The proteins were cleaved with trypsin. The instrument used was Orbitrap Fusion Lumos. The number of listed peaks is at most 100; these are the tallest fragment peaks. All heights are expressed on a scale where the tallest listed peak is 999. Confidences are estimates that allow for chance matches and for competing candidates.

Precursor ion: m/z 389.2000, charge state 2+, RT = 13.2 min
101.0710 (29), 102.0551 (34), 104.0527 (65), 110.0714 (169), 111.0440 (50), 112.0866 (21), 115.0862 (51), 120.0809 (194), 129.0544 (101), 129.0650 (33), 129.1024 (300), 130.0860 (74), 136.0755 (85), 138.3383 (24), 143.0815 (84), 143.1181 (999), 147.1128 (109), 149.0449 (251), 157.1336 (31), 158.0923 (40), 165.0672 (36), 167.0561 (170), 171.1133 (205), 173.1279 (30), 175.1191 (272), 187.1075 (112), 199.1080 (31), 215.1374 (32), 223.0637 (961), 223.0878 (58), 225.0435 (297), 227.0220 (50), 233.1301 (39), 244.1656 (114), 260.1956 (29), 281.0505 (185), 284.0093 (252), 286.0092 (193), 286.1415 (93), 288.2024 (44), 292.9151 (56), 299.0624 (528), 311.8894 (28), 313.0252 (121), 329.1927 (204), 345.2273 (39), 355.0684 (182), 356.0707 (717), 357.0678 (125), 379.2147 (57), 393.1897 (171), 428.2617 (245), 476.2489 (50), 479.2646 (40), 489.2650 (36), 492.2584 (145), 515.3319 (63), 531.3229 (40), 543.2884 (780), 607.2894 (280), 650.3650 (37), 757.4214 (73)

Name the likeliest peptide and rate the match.
GLDVAM(+15.99)R (prob. 0.95)

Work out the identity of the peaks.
[(104.0527, "Imm-M"), (112.0866, "Imm-R-NH3"), (143.1181, "a2"), (158.0923, "y1-NH3"), (171.1133, "b2"), (175.1191, "y1"), (286.1415, "b3"), (329.1927, "y3-CH4SO"), (393.1897, "y3"), (428.2617, "y4-CH4SO"), (492.2584, "y4"), (543.2884, "y5-CH4SO"), (607.2894, "y5")]

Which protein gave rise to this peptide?
Flagellin A (flaA, P0C6C3), residues 60 to 66.

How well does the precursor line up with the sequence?
m/z calculated: 389.1998. Resulting error: +0.5 ppm.